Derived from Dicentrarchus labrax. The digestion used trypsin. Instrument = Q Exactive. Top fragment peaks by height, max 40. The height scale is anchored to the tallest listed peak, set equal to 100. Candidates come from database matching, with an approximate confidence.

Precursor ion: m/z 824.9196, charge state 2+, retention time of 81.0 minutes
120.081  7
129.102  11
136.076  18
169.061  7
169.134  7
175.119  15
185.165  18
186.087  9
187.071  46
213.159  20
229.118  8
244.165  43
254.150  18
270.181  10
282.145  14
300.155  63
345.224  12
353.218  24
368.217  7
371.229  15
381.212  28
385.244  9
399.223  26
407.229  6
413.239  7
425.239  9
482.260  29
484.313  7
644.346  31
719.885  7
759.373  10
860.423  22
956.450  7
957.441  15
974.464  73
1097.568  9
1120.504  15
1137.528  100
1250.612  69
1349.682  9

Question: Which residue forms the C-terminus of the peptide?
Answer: It is arginine (R).

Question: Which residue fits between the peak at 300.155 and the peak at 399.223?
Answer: The peaks are 99.068 apart, matching valine (V) with residue mass 99.068.

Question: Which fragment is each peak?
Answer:
175.12  y1
345.22  y3
644.35  y6
759.37  y7
860.42  y8
974.46  y9
1137.53  y10
1250.61  y11
1349.68  y12
187.07  b2
300.16  b3
399.22  b4
956.45  y9-H2O
957.44  y9-NH3
1120.50  y10-NH3
169.06  b2-H2O
282.15  b3-H2O
381.21  b4-H2O
371.23  a4
185.17  int(LV-CO)
186.09  int(NA)
213.16  int(LV)
270.18  int(GLV)
136.08  imm(Y)

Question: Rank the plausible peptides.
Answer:
1) EGLVLYNTDNNAGLR: 99%

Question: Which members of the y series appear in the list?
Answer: y1, y3, y6, y7, y8, y9, y10, y11 and y12.

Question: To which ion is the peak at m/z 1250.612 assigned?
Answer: m/z 1250.612 = y11; the last 11 residues (LYNTDNNAGLR), charge 1+.

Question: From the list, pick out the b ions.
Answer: b2, b3 and b4.

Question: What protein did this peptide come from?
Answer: Tetraspanin (A0A8C4I6F5), residues 123 to 137.